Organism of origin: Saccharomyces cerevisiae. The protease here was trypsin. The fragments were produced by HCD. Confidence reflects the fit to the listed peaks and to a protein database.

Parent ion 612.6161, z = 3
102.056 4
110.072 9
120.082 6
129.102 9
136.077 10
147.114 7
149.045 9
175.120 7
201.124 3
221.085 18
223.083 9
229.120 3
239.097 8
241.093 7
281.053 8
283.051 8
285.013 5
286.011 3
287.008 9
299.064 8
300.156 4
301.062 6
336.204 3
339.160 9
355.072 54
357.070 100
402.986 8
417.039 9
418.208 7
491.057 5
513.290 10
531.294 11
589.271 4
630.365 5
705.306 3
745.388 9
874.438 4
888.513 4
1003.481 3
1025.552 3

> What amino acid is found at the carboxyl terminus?
Arginine (R)

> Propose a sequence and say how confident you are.
YSHM[+15.9949]GIQEEDVLNER
Confidence: almost certain

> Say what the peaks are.
102.056 Imm-E
110.072 Imm-H
136.077 Imm-Y
175.120 y1
418.208 y3
513.290 y4-H2O
531.294 y4
630.365 y5
705.306 b6
745.388 y6
874.438 y7
1003.481 y8